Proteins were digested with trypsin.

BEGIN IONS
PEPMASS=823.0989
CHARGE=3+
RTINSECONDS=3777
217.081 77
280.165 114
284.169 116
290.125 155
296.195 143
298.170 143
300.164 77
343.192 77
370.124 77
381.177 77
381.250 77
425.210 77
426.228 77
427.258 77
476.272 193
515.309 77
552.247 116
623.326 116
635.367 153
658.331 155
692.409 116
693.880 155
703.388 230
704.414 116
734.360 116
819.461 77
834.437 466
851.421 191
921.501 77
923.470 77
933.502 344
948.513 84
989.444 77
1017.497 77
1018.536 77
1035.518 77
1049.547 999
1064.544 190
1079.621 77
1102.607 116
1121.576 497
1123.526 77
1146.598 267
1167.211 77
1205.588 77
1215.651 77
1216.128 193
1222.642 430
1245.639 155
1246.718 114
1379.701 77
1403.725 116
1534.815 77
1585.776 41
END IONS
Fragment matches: y4 = 476.27; y6 = 703.39; y7 = 834.44; y8 = 933.50; y9 = 1064.54; y10 = 1121.58; b7 = 692.41; b10 = 1049.55; b11 = 1146.60; b15 = 1534.82; y6-H2O^2 = 343.19; y11-NH3 = 1205.59; b4-H2O = 381.25; internal-TD = 217.08
Proposed peptide: VVVTVHGEIDPVTGMVMNLTDLK
How sure: 90%
Modified residues: none
Elemental formula: C108H183N27O34S2
Theoretical neutral mass: 2466.2862 Da
Error: -4.6 ppm
Matched intensity: 45%
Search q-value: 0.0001